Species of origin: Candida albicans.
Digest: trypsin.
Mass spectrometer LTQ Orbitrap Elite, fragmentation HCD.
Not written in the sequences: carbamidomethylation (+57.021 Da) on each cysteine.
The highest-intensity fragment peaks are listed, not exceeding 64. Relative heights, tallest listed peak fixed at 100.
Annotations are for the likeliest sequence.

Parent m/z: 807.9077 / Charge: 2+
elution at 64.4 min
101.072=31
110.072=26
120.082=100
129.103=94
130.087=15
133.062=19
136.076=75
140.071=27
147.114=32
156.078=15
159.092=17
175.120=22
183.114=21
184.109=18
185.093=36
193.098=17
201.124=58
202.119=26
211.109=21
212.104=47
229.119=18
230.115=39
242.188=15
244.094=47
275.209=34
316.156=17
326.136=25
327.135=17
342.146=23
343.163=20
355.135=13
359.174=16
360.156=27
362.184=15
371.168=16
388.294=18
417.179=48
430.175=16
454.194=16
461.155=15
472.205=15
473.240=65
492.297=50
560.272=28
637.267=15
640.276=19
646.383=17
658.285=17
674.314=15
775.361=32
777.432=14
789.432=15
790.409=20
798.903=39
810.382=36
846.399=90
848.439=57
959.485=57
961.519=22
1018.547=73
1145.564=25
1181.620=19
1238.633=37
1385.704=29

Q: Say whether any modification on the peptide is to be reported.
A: No, none.

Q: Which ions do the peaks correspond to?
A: {"101.072": "a1", "120.082": "Imm-F", "129.103": "y1-H2O", "130.087": "y1-NH3", "136.076": "Imm-Y", "147.114": "y1", "183.114": "int(IS-H2O)", "201.124": "int(IS)", "202.119": "a2", "212.104": "b2-H2O", "230.115": "b2", "242.188": "int(LK)", "275.209": "y2", "359.174": "b3-H2O", "360.156": "b3-NH3", "388.294": "y3", "417.179": "b4-NH3", "461.155": "int(SDEE)", "637.267": "b6-NH3", "646.383": "y5", "798.903": "precursor-H2O++", "848.439": "y7", "961.519": "y8", "1018.547": "y9", "1181.620": "y10", "1238.633": "y11", "1385.704": "y12"}

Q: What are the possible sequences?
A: QTFGYGISDEELKK - 99%
Apparently also in the isolation window: EVDQWIATNSPNDK, 2+, precursor 808.89. Ions: b2 229.119, b4 472.205, y4 473.240, y5 560.272, b5 658.285, y6 674.314, y7 775.361, y8 846.399, y9 959.485, y10 1145.564